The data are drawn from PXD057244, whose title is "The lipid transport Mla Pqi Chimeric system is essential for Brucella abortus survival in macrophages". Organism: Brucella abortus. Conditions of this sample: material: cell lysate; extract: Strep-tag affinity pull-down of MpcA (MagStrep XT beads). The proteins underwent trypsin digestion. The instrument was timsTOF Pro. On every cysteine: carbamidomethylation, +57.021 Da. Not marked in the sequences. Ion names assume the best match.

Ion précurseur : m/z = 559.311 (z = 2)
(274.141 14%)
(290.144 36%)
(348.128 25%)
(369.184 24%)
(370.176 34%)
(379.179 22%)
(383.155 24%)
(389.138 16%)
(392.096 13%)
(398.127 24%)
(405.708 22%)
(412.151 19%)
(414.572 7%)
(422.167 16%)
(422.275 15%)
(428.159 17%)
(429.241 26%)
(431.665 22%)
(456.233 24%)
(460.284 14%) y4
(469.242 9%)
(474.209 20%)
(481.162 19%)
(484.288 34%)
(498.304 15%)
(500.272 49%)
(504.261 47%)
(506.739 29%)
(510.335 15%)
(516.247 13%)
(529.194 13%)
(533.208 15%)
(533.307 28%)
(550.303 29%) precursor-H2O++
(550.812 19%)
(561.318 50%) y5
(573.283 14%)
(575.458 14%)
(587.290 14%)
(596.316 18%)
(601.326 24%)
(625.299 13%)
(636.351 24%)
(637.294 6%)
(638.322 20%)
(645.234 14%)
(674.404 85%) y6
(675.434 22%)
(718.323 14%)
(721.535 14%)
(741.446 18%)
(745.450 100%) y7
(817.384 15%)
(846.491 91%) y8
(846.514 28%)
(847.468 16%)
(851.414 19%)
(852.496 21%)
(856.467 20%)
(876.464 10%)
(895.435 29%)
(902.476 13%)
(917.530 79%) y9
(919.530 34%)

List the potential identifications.
AEATAITDVVK
P(correct): 99%

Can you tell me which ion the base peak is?
The peak at m/z 745.450 is y7: the last 7 residues (AITDVVK), charge 1+.

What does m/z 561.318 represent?
The m/z 561.318 peak is y5, meaning the last 5 residues (TDVVK), charge 1+.

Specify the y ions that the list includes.
y4, y5, y6, y7, y8 and y9.